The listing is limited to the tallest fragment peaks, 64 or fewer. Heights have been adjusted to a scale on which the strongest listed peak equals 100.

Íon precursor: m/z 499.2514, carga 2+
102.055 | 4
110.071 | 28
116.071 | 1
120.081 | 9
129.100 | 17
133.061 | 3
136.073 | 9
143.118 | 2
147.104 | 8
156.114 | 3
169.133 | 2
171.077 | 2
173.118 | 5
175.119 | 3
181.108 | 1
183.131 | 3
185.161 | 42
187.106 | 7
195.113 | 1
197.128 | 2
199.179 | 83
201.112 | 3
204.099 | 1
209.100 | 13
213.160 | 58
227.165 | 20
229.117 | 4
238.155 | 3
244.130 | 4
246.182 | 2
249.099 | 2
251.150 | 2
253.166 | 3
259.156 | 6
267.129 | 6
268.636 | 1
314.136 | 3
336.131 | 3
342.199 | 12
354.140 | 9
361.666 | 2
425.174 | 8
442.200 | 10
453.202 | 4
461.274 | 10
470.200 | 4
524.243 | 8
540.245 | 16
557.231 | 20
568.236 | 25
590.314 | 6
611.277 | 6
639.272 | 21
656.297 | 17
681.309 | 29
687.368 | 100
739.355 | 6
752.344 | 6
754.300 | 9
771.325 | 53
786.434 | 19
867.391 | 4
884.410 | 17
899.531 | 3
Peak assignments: 133.061 is y1 +N; 204.099 is y2 +A; 470.200 is y4 +EH; 557.231 is y5 +S; 656.297 is y6 +V; 771.325 is y7 +D; 884.410 is y8 +L; 342.199 is b3 +LLD; 639.272 is y6-NH3; 754.300 is y7-NH3; 867.391 is y8-NH3; 199.179 is a2; 336.131 is int. SEH-H2O; 354.140 is int. SEH; 425.174 is int. SEHA; 102.055 is immonium E; 110.071 is immonium H
Rank 1: LLDVSEHAN (high)
Modified residues: none | Molecular formula: C42H68N12O16 | Monoisotopic mass: 996.4876 Da | Precursor error: +0.6 ppm | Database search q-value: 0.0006 | Observed mass: 996.488 Da | Specificity: one end was not made by the enzyme | Order taken from the database: E6-H7

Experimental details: The enzyme used for digestion was trypsin.